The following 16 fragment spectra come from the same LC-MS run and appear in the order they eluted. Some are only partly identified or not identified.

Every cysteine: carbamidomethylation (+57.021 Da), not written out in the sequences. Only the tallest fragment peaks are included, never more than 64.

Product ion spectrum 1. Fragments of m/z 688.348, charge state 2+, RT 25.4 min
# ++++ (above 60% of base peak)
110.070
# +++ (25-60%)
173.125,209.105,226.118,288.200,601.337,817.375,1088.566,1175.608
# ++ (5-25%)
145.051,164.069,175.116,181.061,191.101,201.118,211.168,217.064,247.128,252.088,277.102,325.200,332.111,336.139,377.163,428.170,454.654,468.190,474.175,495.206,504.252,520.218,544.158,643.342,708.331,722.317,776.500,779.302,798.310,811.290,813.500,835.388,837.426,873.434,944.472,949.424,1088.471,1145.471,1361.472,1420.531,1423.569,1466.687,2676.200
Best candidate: SISGSATGNPSELR
Confidence in the match: confident, 99%
Chemical formula: C55H94N18O23
Bond coverage: 6 of 13
Order not fixed by the main ion series: S1-I2, S3-S5, T7-N9, P10-E12
Interpreted peaks:
173.13 a2
601.34 y5
288.20 y2
175.12 y1
201.12 b2
428.17 internal-NPSE
873.43 y8
944.47 y9
1088.47 b12

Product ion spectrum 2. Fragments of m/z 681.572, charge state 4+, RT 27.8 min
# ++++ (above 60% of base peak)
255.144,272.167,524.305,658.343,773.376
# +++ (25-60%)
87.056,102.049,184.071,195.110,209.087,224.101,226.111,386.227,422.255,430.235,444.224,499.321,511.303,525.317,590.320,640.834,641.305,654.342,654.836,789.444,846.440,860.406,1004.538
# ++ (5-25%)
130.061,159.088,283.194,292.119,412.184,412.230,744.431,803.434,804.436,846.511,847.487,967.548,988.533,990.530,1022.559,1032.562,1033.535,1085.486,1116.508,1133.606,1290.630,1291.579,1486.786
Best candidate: REVRPPAGWEEPGSSNNSDNNGTPR
Confidence in the match: probable, 90%
Chemical formula: C111H171N39O42
Bond coverage: 4 of 24
Order not fixed by the main ion series: R1-E11, P12-N17, N20-R25
Interpreted peaks:
773.38 y7
524.31 b4-NH3
255.14 y2-NH3
658.34 y6
860.41 y8
654.84 b11²⁺ isotope
654.34 b11²⁺
87.06 imm N
422.26 internal-RPPA
525.32 b4-NH3 isotope
641.31 y6-NH3
789.44 b7-NH3
412.23 y4-H2O
1290.63 b11-NH3
1032.56 b9-NH3

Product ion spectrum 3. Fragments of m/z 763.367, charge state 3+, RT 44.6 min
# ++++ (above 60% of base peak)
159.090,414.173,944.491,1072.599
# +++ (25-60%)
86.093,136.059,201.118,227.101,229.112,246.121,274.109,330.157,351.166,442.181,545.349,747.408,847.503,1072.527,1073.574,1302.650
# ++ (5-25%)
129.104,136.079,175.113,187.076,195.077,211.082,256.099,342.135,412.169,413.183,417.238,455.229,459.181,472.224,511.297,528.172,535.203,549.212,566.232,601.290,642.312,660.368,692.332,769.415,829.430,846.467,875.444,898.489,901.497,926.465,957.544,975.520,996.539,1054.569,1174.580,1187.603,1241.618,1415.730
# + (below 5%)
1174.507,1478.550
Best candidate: EGSWQAVDIDDPEVSDRLEK
Confidence in the match: confident, 99%
Chemical formula: C97H150N26O38
Bond coverage: 11 of 19
Order not fixed by the main ion series: E1-G2, W4-D8, R17-K20
Interpreted peaks:
1072.60 y9
159.09 imm W
747.41 y6
442.18 b4-H2O
246.12 a3
1302.65 y11
545.35 y4
274.11 b3
187.08 b2
342.14 internal-DPE
256.10 b3-H2O
459.18 internal-DIDD
975.52 y8
1187.60 y10
846.47 y7
129.10 y1-H2O
957.54 y8-H2O
1054.57 y9-H2O
660.37 y5
829.43 y7-NH3
1415.73 y12

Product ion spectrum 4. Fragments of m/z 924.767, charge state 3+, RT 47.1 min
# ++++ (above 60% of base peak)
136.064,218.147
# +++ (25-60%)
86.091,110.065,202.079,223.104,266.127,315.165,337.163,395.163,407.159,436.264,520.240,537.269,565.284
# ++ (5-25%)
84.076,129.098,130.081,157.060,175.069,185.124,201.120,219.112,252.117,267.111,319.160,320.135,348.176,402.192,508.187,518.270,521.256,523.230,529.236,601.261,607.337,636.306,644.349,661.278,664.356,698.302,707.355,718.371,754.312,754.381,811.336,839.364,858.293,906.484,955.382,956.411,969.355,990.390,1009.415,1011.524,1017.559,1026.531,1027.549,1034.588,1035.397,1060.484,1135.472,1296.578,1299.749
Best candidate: YSSNIALMCGSGCAGAHQELVEFAAK isolated at M+1
Confidence in the match: likely, 65%
Also possible: YSSNIALMCGSGCAGAHEELVEFAAK - unlikely, 20%
Different peptides fit this precursor.
Interpreted peaks, taking the likeliest candidate:
218.15 y2
565.28 b5
315.17 internal-SNI
337.16 internal-AHQ
266.13 internal-GAH
223.10 a2
537.27 a5
436.26 y4
201.12 y2-NH3
320.14 b3-H2O
130.08 y1-NH3
636.31 b6
664.36 y6
1017.56 y9-NH3
906.48 y8
1034.59 y9

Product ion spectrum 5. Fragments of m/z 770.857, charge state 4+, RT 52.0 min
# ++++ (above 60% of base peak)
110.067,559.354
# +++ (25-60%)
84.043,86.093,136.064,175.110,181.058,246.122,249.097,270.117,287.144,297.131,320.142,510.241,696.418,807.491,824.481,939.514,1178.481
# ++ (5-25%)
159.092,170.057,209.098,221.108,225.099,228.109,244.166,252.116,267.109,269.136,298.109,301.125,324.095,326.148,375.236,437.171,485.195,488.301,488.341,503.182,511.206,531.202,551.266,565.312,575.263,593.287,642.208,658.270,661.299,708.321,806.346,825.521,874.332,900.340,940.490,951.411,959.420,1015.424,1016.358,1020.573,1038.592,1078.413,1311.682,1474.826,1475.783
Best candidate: QWVNM[Oxidation]QDDYHCIYCIVDQHAITVR
Confidence in the match: probable, 90%
Chemical formula: C133H198N38O41S3
Bond coverage: 8 of 23
Order not fixed by the main ion series: Q1-Y13, C14-I15, T22-R24
Interpreted peaks:
559.35 y5
696.42 y6
939.51 y8
824.48 y7
287.14 a2
297.13 b2-H2O
510.24 b4-H2O
84.04 imm Q-NH3
1178.48 b9-H2O
159.09 imm W
298.11 b2-NH3
375.24 y3
1015.42 b8-H2O
1038.59 y9
1311.68 y11
488.30 y4
900.34 b7-H2O
658.27 b5-NH3
1016.36 b8-NH3
1020.57 y9-H2O

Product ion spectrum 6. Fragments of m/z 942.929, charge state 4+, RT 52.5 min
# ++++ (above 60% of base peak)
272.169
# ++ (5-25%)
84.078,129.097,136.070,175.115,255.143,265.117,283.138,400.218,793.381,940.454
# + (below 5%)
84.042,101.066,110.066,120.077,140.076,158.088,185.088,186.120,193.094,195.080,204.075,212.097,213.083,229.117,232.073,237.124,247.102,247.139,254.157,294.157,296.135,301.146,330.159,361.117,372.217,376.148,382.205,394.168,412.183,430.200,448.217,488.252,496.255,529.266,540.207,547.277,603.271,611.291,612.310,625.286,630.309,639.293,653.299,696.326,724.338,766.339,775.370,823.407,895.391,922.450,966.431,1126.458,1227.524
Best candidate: DGKVETYFVALDETGHVMNSGYQTCAEYDTDPR
Confidence in the match: confident, 99%
Chemical formula: C161H238N42O59S2
Bond coverage: 16 of 32
Order not fixed by the main ion series: D1-K3, V9-L11, D12-Q23, T30-D31
Interpreted peaks:
272.17 y2
175.12 y1
283.14 b3-H2O
255.14 y2-NH3
400.22 b4
265.12 internal-TY
940.45 b8
793.38 b7
766.34 y6
895.39 y7
237.12 internal-TY-CO
301.15 b3
966.43 y8
412.18 internal-TYF
529.27 b5
229.12 internal-VE
382.21 b4-H2O
84.04 imm E-H2O
922.45 b8-H2O
296.14 internal-TGH
547.28 b10-NH3²⁺
775.37 b7-H2O
603.27 y5
376.15 internal-ETY-H2O
394.17 internal-ETY
488.25 y4
361.12 internal-CAE
232.07 internal-CA
1227.52 y10
612.31 b11²⁺
1126.46 y9
158.09 y1-NH3
630.31 b6
294.16 internal-GHV

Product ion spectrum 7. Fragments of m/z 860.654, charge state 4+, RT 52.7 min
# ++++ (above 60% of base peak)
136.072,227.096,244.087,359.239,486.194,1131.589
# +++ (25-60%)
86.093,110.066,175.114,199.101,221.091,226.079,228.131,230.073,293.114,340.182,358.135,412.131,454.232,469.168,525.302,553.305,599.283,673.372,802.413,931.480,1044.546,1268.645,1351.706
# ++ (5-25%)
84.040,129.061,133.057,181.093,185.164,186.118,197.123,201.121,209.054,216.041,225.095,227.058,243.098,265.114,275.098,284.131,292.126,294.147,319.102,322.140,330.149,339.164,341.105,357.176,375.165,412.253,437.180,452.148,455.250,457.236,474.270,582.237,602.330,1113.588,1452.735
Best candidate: DQNQIPELNVYQCGTYTM[Oxidation]HSLEEAQDIAR
Confidence in the match: confident, 99%
Chemical formula: C144H223N41O53S2
Bond coverage: 14 of 28
Order not fixed by the main ion series: D1-Q2, P6-M18, I27-A28
Interpreted peaks:
244.09 b2
359.24 y3
1131.59 y10
486.19 b4
454.23 internal-PELN
553.31 internal-PELNV
1044.55 y9
802.41 y7
175.11 y1
599.28 b5
931.48 y8
1268.65 y11
358.14 b3
226.08 b2-H2O
673.37 y6
469.17 b4-NH3
201.12 internal-SL
339.16 internal-ELN-H2O
1113.59 y10-H2O
602.33 y5
457.24 y4-NH3
292.13 internal-YQ
582.24 b5-NH3
1452.74 y13-CH4SO
330.15 a3
341.11 b3-NH3
322.14 internal-GTY
357.18 internal-ELN
474.27 y4
227.06 b2-NH3

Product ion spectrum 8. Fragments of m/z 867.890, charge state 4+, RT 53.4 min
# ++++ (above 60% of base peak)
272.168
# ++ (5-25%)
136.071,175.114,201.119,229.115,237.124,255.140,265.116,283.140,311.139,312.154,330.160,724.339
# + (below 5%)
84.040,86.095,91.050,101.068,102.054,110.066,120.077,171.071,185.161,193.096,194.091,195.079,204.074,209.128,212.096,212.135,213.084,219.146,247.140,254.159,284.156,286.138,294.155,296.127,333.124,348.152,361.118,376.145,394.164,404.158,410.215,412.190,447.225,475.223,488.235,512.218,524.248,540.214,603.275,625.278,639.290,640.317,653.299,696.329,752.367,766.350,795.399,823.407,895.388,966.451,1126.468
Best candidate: VETYFVALDETGHVMNSGYQTCAEYDTDPR
Confidence in the match: probable, 90%
Chemical formula: C149H218N38O54S2
Bond coverage: 11 of 29
Order not fixed by the main ion series: V1-E2, Y4-F5, V6-T21, T27-D28
Interpreted peaks:
272.17 y2
175.11 y1
237.12 internal-TY-CO
255.14 y2-NH3
201.12 a2
229.12 b2
265.12 internal-TY
312.15 b3-H2O
283.14 internal-YF-CO
330.16 b3
311.14 internal-YF
766.35 y6
254.16 y2-H2O
213.08 internal-DP
412.19 internal-TYF
966.45 y8
895.39 y7
247.14 internal-FV
86.10 imm L/I
219.15 internal-FV-CO
1126.47 y9
376.15 internal-ETY-H2O
640.32 b5
294.16 internal-GHV
410.22 internal-YFV
394.16 internal-ETY
101.07 imm Q
102.05 imm E
361.12 internal-CAE
603.28 y5
333.12 internal-MNS
475.22 b4-H2O
488.24 y4

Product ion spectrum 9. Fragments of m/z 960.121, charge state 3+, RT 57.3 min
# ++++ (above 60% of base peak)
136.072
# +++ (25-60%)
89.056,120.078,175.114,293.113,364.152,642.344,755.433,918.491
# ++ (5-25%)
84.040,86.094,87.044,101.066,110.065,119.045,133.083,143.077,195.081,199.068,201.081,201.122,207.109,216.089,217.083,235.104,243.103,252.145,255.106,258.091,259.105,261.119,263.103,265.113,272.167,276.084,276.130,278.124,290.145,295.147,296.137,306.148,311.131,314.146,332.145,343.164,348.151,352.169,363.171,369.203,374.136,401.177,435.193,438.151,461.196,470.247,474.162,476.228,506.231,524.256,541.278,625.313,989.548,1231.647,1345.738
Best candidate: AAYEAFQSGMSEFDINQAYLTATGHR
Confidence in the match: confident, 99%
Chemical formula: C126H184N34O42S
Bond coverage: 13 of 25
Order not fixed by the main ion series: F6-I15, N16-Q17, G24-H25
Interpreted peaks:
642.34 y6
364.15 internal-AYE
755.43 y7
918.49 y8
175.11 y1
120.08 imm F
1231.65 y11
989.55 y9
541.28 y5
86.09 imm L/I
306.15 b3
369.20 y3
314.15 internal-NQA
295.15 y2-NH3
363.17 internal-FQS
470.25 y4
343.16 internal-DIN
296.14 internal-TGH
278.12 internal-TGH-H2O
352.17 y3-NH3
435.19 b4
506.23 b5
524.26 y5-NH3
476.23 internal-EAFQ
625.31 y6-NH3
143.08 b2

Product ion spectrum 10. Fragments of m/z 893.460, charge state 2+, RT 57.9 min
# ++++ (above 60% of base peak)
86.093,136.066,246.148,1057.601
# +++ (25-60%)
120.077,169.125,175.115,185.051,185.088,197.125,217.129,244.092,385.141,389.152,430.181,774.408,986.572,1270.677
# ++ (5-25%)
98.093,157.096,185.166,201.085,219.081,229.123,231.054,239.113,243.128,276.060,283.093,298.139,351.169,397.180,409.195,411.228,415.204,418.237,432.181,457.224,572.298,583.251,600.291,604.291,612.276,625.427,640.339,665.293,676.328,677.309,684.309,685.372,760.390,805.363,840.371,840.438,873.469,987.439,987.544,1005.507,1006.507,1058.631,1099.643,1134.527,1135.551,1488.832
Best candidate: EAPSMNVALVGLGWDAR
Confidence in the match: confident, 99%
Chemical formula: C78H124N22O24S
Bond coverage: 10 of 16
Order not fixed by the main ion series: E1-A2, S4-M5, N6-V7, G11-L12, G13-D15
Interpreted peaks:
1057.60 y10
246.15 y2
774.41 y7
430.18 internal-PSMN
986.57 y9
1270.68 y12
175.12 y1
298.14 b3
229.12 y2-NH3
604.29 y5
201.09 b2
873.47 y8
600.29 internal-PSMNVA

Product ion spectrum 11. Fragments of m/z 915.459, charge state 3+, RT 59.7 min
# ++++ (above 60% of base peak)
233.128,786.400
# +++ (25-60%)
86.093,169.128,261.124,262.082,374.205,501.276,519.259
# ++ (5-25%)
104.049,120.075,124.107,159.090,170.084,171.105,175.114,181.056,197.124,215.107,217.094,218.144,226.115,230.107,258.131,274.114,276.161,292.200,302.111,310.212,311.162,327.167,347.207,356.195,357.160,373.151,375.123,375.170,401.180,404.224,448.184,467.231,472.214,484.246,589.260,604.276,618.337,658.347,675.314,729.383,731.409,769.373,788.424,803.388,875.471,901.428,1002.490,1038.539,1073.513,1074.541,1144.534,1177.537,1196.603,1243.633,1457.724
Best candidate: [Gln->pyro-Glu]-QAQEHKPKMIIGGFSAYSGIVDWAK
Confidence in the match: probable, 90%
Chemical formula: C126H190N32O35S
Bond coverage: 10 of 24
Order not fixed by the main ion series: Q1-I11, G12-F14, S15-A16, A24-K25
Interpreted peaks:
86.09 imm L/I
519.26 y4
729.38 y14²⁺
618.34 y5
404.22 y3
875.47 y8
218.14 y2
1196.60 y11
401.18 internal-VDW
788.42 y7
1038.54 y9
731.41 y6
1457.72 y14
159.09 imm W
373.15 internal-DWA
Likely interfering peptide: NM[Oxidation]ITGAAQMDGAILVVAATDGPMPQTR, charge 3, m/z 915.79; its peaks: b3 375.17, y4 501.28, b6 604.28, b7 675.31, y7 786.40, b8 803.39, y8 901.43, y10 1073.51, y11 1144.53, y12 1243.63

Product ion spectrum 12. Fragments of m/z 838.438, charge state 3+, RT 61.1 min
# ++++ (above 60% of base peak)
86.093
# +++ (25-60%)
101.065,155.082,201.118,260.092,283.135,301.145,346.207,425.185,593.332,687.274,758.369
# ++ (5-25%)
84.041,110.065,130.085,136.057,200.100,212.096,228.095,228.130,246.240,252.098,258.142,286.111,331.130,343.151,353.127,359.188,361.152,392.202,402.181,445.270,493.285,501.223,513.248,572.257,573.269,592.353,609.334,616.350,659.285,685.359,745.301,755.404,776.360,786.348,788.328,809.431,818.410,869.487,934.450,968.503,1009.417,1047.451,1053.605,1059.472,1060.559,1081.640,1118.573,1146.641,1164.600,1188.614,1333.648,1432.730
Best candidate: ATQMVSSAIASGDIQAINYFVAQK
Confidence in the match: probable, 90%
Chemical formula: C110H177N29O36S
Bond coverage: 7 of 23
Order not fixed by the main ion series: A1-Q3, M4-A8, I9-Q15, A16-N18, A22-K24
Interpreted peaks:
86.09 imm L/I
283.14 b3-H2O
425.19 internal-NYF
260.09 internal-SGD
758.37 b8-H2O
346.21 y3
155.08 b2-H2O
301.15 b3
331.13 internal-ASGD
445.27 y4
869.49 y16²⁺
361.15 internal-TQM
258.14 y2-NH3
359.19 internal-SSAI
130.09 y1-NH3
513.25 b5-H2O
592.35 y5
755.40 y6
776.36 b8
1053.61 y9
1164.60 y10-NH3

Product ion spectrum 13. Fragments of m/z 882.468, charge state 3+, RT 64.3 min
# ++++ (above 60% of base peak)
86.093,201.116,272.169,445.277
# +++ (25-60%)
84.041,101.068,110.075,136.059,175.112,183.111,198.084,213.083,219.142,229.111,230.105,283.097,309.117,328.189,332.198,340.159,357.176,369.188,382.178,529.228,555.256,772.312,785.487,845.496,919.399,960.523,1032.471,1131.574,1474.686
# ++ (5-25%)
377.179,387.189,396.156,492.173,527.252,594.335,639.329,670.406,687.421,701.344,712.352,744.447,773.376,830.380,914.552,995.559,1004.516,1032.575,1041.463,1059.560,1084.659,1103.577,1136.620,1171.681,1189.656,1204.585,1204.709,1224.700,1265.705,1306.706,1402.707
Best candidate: LDVFTQSLENGAAQSGIEVQLLNAK
Confidence in the match: probable, 90%
Chemical formula: C115H189N31O40
Bond coverage: 9 of 24
Order not fixed by the main ion series: L1-D2, F4-G11, A12-Q14, G16-I17, V19-L21, N23-K25
Interpreted peaks:
86.09 a1
201.12 a2
445.28 y4
332.20 y3
229.11 b2
357.18 internal-LEN
1474.69 b14
328.19 b3
101.07 y2-NH3²⁺
785.49 y7
377.18 internal-FTQ
387.19 internal-SGIE
1084.66 y10
773.38 b7-H2O
1171.68 y11
914.55 y8
1204.59 b11

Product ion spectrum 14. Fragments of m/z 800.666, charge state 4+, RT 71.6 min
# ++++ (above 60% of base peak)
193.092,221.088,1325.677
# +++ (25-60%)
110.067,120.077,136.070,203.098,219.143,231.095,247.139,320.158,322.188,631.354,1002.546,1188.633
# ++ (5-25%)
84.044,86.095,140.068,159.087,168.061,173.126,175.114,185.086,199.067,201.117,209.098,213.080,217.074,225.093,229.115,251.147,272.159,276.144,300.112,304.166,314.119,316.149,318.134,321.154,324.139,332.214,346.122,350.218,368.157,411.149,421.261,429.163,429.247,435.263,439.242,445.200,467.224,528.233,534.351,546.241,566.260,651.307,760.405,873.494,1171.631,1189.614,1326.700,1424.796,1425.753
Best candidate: GYVFVTETDTEVIAHLVHWELEQGGTLR
Confidence in the match: probable, 90%
Chemical formula: C145H219N37O45
Bond coverage: 11 of 27
Order not fixed by the main ion series: G1-Y2, V5-L16, Q23-L27
Interpreted peaks:
193.09 a2
221.09 b2
1325.68 y11
1188.63 y10
322.19 internal-IAH
631.35 y6
1002.55 y9
320.16 b3
1424.80 y12
873.49 y8
1326.70 y11 isotope
175.11 y1
86.10 imm L/I
350.22 internal-HLV
421.26 internal-VIAH
318.13 internal-TDT
346.12 internal-ETD
760.41 y7
445.20 internal-DTEV
272.16 internal-GTL
429.25 y4-NH3
439.24 a4
467.22 b4
84.04 imm E-H2O

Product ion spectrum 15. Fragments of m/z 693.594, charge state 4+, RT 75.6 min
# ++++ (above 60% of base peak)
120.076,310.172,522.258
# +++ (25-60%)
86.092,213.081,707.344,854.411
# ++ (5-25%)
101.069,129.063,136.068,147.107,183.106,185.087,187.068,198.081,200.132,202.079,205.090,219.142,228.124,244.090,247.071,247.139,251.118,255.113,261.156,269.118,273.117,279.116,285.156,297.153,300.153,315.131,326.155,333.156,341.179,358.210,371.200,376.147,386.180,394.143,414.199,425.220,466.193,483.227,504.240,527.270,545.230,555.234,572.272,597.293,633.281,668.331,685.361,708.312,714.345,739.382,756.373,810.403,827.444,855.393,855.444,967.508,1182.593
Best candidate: ASNIGEIAAAGADMFVAGSAIFGQPDYK
Confidence in the match: probable, 90%
Chemical formula: C123H187N31O40S
Bond coverage: 12 of 27
Order not fixed by the main ion series: A1-N3, I4-E6, A10-A17, G18-A20, G23-Q24, P25-D26
Interpreted peaks:
522.26 y4
310.17 y2
854.41 y7
707.34 y6
251.12 internal-MF-CO
273.12 b3
668.33 b7-NH3
739.38 b8-NH3
376.15 internal-PDY
300.15 internal-IGE
101.07 imm Q
315.13 internal-AGAD
425.22 b5-H2O
279.12 internal-MF
504.24 y4-H2O
1182.59 y11
967.51 y8
147.11 y1
255.11 b3-H2O
555.23 b6-NH3
633.28 y5-NH3
394.14 internal-DMF
285.16 internal-NIG
827.44 b9
756.37 b8
333.16 internal-FGQ
572.27 b6
810.40 b9-NH3
685.36 b7
371.20 internal-GEIA
414.20 internal-NIGE

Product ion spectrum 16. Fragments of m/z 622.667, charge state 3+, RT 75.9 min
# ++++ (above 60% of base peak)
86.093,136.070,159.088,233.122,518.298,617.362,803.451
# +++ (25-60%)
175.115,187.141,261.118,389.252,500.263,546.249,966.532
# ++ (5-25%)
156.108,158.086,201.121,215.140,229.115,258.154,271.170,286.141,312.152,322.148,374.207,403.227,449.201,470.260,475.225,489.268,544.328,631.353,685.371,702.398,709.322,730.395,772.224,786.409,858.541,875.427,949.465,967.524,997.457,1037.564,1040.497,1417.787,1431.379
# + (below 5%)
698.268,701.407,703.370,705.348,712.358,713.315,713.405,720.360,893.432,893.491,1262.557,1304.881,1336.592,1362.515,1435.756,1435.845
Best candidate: VAPYLGDLAYWVETLR
Confidence in the match: confident, 99%
Chemical formula: C89H132N20O24
Bond coverage: 9 of 15
Order not fixed by the main ion series: V1-Y4, G6-L8, T14-L15
Interpreted peaks:
617.36 y5
803.45 y6
518.30 y4
966.53 y7
389.25 y3
500.26 y4-H2O
175.12 y1
374.21 internal-PYL
286.14 internal-LGD
215.14 internal-TL
1037.56 y8
271.17 y2-NH3
158.09 y1-NH3
449.20 internal-YLGD
475.23 y7-NH3²⁺
544.33 b5
786.41 y6-NH3
875.43 y15-NH3²⁺
949.47 y7-NH3
967.52 y7 isotope
1417.79 y12-H2O
1435.76 y12

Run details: Phosphopeptide enrichment by HAMMOC (hydroxy acid-modified metal oxide chromatography) followed by LC-MS/MS; some runs analyse a precipitate fraction. The protease here was trypsin.